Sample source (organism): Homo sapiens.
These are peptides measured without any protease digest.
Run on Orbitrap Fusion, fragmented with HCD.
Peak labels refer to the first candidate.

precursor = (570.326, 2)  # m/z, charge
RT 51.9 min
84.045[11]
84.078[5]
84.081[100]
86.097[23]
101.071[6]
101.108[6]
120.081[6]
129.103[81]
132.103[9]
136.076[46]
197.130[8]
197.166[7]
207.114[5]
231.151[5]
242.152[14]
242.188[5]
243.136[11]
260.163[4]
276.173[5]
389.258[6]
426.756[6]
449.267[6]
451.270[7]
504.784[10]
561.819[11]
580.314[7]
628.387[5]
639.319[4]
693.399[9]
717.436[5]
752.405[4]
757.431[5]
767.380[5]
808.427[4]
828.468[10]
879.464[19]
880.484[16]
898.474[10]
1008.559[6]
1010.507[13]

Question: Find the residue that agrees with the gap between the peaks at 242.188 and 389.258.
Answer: The spacing comes out at 147.070. That corresponds to phenylalanine (F), residue mass 147.068.

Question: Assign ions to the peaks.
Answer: y1 +I = 132.103 | y2 +Q = 260.163 | y7 = 898.474 | b2 +KL = 242.188 | b3 +F = 389.258 | b6 +KEA = 717.436 | b8 +YQ = 1008.559 | b8^2+ = 504.784 | y2-H2O = 242.152 | y2-NH3 = 243.136 | b5-H2O = 628.387 | a1 = 101.108 | precursor-NH3^2+ = 561.819 | imm(E-H2O) = 84.045 | imm(K-NH3) = 84.081 | imm(L/I) = 86.097 | imm(Q) = 101.071 | imm(F) = 120.081 | imm(Y) = 136.076

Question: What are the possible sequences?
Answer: KLFKEAYQI - very high
Likely also present: KMADIEYRL/2 at m/z 569.80, with y3 = 451.270 | y4 = 580.314 | y5 = 693.399 | y6 = 808.427 | y7 = 879.464 | y8 = 1010.507